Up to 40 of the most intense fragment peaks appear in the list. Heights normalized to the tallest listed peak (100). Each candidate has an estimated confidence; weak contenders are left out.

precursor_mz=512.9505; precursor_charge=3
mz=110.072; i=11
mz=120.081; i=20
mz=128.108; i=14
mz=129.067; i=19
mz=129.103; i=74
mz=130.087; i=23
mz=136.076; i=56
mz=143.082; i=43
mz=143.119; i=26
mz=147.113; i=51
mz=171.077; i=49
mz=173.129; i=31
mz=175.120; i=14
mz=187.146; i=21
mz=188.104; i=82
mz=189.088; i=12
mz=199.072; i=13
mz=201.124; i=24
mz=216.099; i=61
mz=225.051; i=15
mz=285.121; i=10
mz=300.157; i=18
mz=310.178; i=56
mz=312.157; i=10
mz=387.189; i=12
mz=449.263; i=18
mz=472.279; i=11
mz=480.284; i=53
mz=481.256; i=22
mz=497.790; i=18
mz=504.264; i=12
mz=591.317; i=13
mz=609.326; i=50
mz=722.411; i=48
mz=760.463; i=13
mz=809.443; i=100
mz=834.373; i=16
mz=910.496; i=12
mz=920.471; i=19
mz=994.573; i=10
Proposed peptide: VTIDNPHATISQLK (good)
Mods: none; Molecular formula: C67H113N19O22; Mass error: -0.7 ppm; Share of listed intensity explained: 23%; Bond coverage: 5 of 13; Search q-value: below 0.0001; Residues the ladder does not order: V1-T2, I3-N5, A8-L13
Matched peaks:
- 129.10: y1-H2O+
- 147.11: y1+
- 173.13: a2+
- 201.12: b2+
- 130.09: y1-NH3+
- 449.26: y8++
- 497.79: y9++
- 760.46: y7+
- 110.07: imm. H
- 994.57: y9+

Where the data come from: Digestion protease: trypsin. Fragmentation was carried out by HCD.